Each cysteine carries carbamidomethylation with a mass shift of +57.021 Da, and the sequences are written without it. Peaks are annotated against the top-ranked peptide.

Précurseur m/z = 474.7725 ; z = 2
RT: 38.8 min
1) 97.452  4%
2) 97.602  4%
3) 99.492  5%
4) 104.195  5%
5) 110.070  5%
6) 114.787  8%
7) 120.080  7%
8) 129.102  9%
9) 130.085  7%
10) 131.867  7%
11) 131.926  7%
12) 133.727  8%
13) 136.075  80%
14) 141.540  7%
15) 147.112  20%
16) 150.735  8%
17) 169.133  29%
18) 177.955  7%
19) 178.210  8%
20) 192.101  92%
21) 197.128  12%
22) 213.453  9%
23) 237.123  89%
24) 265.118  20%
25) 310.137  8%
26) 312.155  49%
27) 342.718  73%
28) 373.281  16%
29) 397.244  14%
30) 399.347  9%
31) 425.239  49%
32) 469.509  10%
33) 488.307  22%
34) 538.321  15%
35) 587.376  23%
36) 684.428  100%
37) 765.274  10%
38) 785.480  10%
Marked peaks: 147.112: y1, 373.281: y3, 488.307: y4, 587.376: y5, 684.428: y6, 342.718: y6^2, 785.480: y7, 265.118: b2, 129.102: y1-H2O, 130.085: y1-NH3, 237.123: a2, 169.133: internal PV-CO, 197.128: internal PV, 312.155: internal PVD, 425.239: internal PVDL, 538.321: internal PVDLL, 136.075: immonium Y
Assignment: YTPVDLLK [0.99]
PTMs: none
Chemical formula: C45H73N9O13
Calculated monoisotopic mass: 947.5328 Da
Mass error: -2.5 ppm
Intensity explained: 72%
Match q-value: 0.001
Source protein: histidine kinase (Fjoh_4399, A5FBL7)
Species: Flavobacterium johnsoniae
Observed mass: 947.530 Da
Stretches of unproven order: none

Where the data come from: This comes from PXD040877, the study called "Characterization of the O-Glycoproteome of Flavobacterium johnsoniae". Taxon: Flavobacterium johnsoniae UW101. Sample conditions: strain: UW101; extract: SDS-PAGE gel bands, trypsin digest. The proteins underwent trypsin digestion. What were the spectra measured on? Orbitrap Fusion Lumos.